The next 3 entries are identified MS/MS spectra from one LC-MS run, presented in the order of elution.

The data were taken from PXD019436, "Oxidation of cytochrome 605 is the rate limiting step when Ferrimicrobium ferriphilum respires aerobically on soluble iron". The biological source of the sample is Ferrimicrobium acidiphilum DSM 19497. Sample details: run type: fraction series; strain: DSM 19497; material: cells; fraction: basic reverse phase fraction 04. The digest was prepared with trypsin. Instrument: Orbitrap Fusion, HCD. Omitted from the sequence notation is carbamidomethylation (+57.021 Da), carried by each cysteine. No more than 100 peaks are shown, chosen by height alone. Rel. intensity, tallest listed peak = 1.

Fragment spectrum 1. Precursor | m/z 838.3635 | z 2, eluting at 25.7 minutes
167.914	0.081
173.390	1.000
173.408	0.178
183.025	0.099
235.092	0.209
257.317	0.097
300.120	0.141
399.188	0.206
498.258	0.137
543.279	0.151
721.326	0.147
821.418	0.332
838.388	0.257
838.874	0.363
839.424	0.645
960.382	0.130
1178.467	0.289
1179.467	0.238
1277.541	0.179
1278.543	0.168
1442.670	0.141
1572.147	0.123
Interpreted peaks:
235.09	y2+
300.12	b3+
399.19	b4+
498.26	b5+
721.33	b16++
960.38	y11+
1178.47	y13+
1179.47	y13+ 13C
1277.54	y14+
1278.54	y14+ 13C
Top candidate: SPDVVAFHGGGSGGSESE (highly likely, 90%)
Explained intensity: 35%
Bond coverage: 5 of 17
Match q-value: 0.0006
Protein match: Uncharacterized protein (FEAC_14270, A0A0D8FU33)

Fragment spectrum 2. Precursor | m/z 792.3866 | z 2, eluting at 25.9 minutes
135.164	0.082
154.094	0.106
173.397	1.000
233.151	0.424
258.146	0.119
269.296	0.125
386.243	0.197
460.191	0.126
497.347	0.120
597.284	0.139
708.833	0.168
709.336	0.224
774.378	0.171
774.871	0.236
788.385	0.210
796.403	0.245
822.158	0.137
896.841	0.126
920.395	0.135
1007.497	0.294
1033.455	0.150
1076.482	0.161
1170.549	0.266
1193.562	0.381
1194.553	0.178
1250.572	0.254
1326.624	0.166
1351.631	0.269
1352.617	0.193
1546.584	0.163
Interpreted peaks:
233.15	y2+
258.15	b3+
597.28	b13++
788.39	y8+
796.40	b9+
1007.50	b11+
1170.55	y12+
1193.56	b13+
1250.57	b14+
1326.62	y14+
1351.63	b15+
Top candidate: TGVGVTGHSPNGEGTTL (highly likely, 90%)
Explained intensity: 42%
Bond coverage: 7 of 16
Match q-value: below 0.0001
Protein match: Dihydrolipoyl dehydrogenase (lpdG, A0A0D8FY79)

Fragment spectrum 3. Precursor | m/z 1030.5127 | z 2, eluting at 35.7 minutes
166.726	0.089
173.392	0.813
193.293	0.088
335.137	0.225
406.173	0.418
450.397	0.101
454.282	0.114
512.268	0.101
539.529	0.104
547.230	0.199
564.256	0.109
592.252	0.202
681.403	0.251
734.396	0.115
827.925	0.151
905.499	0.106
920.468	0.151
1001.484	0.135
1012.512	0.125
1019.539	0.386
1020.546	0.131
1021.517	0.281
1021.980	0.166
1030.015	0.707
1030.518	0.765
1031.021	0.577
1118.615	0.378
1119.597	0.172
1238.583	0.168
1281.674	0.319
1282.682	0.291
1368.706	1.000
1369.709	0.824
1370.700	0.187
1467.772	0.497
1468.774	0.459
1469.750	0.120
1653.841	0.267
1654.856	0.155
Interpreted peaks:
335.14	b3+
406.17	b4+
454.28	y4+
564.26	a5+
592.25	b5+
681.40	y7+
734.40	y14++
905.50	y9+
1019.54	y10+
1020.55	y10+ 13C
1030.02	precursor++
1030.52	precursor++ 13C
1031.02	precursor++ 13C2
1118.62	y11+
1281.67	y12+
1282.68	y12+ 13C
1368.71	y13+
1369.71	y13+ 13C
1467.77	y14+
1468.77	y14+ 13C
1653.84	y15+
1654.86	y15+ 13C
Top candidate: GYNAWVSYVNSHGGLLGHK isolated at M+1 (almost certain, 99%)
Explained intensity: 72%
Bond coverage: 10 of 18
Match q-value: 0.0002
Protein match: Leucine-binding protein domain-containing protein (FEAC_09740, A0A0D8FYA6)